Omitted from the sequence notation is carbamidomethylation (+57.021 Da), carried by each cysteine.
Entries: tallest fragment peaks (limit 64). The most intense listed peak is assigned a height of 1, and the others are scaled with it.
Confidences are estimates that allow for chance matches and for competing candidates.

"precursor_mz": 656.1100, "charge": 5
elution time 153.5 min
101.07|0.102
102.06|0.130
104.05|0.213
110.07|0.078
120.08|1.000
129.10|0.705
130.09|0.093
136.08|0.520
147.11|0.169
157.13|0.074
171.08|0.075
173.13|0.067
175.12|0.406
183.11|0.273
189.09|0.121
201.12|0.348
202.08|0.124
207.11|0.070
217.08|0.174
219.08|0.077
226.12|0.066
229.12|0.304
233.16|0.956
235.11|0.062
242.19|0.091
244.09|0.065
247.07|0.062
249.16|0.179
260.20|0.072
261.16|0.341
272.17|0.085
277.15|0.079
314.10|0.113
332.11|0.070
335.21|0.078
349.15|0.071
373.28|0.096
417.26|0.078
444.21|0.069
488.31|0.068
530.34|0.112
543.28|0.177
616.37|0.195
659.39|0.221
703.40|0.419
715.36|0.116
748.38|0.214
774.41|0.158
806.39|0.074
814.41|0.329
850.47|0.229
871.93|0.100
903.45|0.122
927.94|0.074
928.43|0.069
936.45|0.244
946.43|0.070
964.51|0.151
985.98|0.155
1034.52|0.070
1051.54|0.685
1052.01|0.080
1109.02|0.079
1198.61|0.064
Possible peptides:
1. LDSELKN[+0.9840]MQDMVEDYRNKYEDEINKR: tentative, 50%
2. LDSELKNMQ[+0.9840]DMVEDYRNKYEDEINKR: doubtful, 25%
3. LDSELKNMQDMVEDYRNKYEDEINKR selected as M+1: doubtful, 15%
Protein's organism: Homo sapiens
Interpreted peaks, taking the likeliest candidate: 175.12 y1 | 417.26 y3 | 530.34 y4 | 659.39 y5 | 774.41 y6 | 903.45 y7 | 814.41 y12²⁺ | 543.28 y12³⁺ | 871.93 y13²⁺ | 936.45 y14²⁺ | 985.98 y15²⁺ | 1109.02 y17²⁺ | 229.12 b2 | 927.94 y14-NH3²⁺ | 201.12 a2 | 314.10 internal DSE-H2O | 332.11 internal DSE | 101.07 immonium Q | 102.06 immonium E | 104.05 immonium M | 136.08 immonium Y

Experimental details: The sample comes from Homo sapiens. The sample: material: peripheral blood mononuclear cells; treatment: inflammatory stimulation; extract: nuclear proteins; method: Q Exactive LC-MS/MS. Proteins were subjected to digestion with trypsin. MS/MS fragmentation: HCD.